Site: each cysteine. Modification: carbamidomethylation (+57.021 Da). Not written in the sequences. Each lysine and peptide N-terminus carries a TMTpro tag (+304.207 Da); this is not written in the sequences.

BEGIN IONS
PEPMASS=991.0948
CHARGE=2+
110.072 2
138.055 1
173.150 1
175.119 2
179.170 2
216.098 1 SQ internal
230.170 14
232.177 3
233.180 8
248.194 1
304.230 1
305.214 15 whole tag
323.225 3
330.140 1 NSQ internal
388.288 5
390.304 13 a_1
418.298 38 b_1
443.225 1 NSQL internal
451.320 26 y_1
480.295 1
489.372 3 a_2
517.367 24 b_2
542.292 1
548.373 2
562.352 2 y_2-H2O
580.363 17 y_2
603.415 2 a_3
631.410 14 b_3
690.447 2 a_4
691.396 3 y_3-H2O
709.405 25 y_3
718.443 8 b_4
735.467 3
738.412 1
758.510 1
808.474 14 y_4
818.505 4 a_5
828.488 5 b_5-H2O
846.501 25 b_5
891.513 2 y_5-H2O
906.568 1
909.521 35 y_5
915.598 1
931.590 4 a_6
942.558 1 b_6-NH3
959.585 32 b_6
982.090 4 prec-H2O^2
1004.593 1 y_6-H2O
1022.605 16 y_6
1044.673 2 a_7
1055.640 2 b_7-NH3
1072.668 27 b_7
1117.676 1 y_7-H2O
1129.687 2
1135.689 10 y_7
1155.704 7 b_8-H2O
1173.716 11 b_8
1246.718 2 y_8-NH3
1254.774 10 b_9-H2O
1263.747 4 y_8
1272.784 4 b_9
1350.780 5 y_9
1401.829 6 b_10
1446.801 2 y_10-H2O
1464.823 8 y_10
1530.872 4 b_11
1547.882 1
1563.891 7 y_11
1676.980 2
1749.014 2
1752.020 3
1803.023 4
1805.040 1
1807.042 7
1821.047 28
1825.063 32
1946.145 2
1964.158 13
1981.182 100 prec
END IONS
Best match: LVNSQLITVEEK, 99%
Theoretical neutral mass: 1980.1752 Da; Error: -0.1 ppm; Intensity explained: 78%; Backbone bonds with an ion: 11 of 11; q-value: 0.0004; From protein: Beta-galactoside alpha-2,6-sialyltransferase 1 (ST6GAL1, A0A9F2R616); Protein's organism: Python bivittatus; Precursor neutral mass: 1980.175 Da; Stretches of unproven order: none

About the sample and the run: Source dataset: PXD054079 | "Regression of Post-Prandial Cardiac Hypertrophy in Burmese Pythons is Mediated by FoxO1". Sample source (organism): Python bivittatus. Sample details: material: heart ventricle tissue; mixed: pooled feeding timepoints (TMT multiplex). The peptides result from digestion with trypsin. Note that the instrument was Q Exactive HF-X. The software merged each recognised isotope cluster into one peak at charge 1.